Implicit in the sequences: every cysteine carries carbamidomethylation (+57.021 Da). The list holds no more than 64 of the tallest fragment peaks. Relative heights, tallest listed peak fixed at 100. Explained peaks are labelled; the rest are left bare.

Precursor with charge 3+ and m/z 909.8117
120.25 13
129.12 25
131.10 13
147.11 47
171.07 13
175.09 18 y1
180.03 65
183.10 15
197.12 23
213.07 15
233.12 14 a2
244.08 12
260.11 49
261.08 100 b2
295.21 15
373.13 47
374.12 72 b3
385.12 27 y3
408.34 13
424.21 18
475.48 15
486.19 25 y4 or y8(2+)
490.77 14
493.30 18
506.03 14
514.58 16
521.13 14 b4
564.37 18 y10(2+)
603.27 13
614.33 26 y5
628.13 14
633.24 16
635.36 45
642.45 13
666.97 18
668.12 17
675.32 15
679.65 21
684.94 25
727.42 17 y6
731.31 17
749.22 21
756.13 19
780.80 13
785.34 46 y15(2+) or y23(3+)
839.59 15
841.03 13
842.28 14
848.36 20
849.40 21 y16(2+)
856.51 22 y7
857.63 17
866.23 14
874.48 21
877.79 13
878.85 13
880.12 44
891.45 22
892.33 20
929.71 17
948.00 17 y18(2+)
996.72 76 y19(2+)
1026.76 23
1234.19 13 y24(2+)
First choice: IM[+15.9949]LFTGGPPTQGPGMVVGDELKTPIR
ID confidence: 99%
Alternative assignments: none in contention
Mods: oxidation on M2; Share of listed intensity explained: 35%; Backbone bonds with an ion: 12 of 25; Source protein: Protein transport protein Sec23B (Sec23b, Q9D662); Location: 288-313; Organism: Mus musculus; Precursor neutral mass: 2726.413 Da

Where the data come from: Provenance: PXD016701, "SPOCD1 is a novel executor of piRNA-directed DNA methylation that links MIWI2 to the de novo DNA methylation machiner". The origin of the sample is Mus musculus. Recorded for this sample: material: foetal testis; time: embryonic day 16.5; genotype: Spocd1 HA-tagged (Spocd1HA/+); treatment: benzonase; extract: anti-HA immunoprecipitation. Proteolysis was carried out with trypsin. Spectra from Orbitrap Fusion Lumos, fragmentation method HCD. Fragment masses are of low resolution, good to about 0.5 m/z.